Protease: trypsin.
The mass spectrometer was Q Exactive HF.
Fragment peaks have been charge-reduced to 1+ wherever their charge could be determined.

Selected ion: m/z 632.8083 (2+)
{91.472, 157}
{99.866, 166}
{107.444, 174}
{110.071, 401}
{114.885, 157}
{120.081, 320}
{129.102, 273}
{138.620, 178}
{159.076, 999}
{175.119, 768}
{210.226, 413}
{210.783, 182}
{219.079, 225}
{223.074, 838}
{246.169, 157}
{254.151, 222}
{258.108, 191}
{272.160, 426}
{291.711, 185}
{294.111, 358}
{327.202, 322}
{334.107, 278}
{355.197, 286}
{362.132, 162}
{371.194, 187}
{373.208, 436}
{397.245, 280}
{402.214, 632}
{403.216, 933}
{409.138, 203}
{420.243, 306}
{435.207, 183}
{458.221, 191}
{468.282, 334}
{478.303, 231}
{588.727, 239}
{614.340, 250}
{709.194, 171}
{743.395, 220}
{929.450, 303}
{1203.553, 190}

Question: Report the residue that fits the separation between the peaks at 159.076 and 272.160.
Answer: The spacing comes out at 113.084. That corresponds to leucine or isoleucine (L/I), residue mass 113.084.

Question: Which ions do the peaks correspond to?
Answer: 223.07 -> y2 +M(ox)G | 294.11 -> y3 +A | 409.14 -> y4 +D | 159.08 -> b2 +TG | 272.16 -> b3 +L | 373.21 -> b4 +T | 743.40 -> b7 +LEQ | 458.22 -> y5-CH4SO | 929.45 -> y9-CH4SO | 254.15 -> b3-H2O | 355.20 -> b4-H2O | 468.28 -> b5-H2O | 334.11 -> int DAM(ox) | 371.19 -> int LEQ

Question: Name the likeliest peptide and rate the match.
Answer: TGLTLEQIDAM(ox)G
Confidence: 99%

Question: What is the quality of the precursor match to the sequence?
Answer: The calculated m/z equals 632.8081; accordingly, the error equals +0.3 ppm.